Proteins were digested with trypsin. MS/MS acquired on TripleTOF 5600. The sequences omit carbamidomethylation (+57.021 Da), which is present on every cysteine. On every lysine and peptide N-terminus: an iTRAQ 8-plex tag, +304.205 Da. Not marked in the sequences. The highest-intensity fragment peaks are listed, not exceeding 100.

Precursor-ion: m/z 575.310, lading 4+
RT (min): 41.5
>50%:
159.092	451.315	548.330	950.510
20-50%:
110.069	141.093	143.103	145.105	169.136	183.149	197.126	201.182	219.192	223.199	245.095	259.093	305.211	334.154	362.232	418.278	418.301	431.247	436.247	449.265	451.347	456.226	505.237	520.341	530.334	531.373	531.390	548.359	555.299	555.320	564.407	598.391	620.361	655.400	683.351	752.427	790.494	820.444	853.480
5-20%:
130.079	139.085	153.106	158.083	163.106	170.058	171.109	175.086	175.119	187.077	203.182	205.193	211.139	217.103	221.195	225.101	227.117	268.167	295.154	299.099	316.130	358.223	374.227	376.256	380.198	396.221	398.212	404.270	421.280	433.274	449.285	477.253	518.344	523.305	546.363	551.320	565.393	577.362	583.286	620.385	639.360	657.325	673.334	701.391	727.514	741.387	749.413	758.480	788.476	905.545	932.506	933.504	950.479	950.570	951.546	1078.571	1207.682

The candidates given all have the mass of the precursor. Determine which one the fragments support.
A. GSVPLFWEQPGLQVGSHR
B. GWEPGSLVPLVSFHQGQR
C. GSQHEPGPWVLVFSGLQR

GSVPLFWEQPGLQVGSHR, labeled A. How many b and y ions match? 12 for A, 2 for B and 3 for C.

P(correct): 99%
Peak assignments: 548.330 is b3, 950.510 is y9, 159.092 is imm(W), 305.211 is cleaved tag, 449.265 is b2, 431.247 is b2-H2O, 683.351 is y6, 853.480 is y8, 110.069 is imm(H), 362.232 is b1, 456.226 is y4, 520.341 is a3, 555.299 is y5, 530.334 is b3-H2O, 1078.571 is y10, 175.119 is y1, 268.167 is internal PGL, 933.504 is y9-NH3, 295.154 is y2-NH3, 905.545 is b6, 673.334 is internal PLFWE, 396.221 is internal QPGL, 932.506 is y9-H2O, 758.480 is b5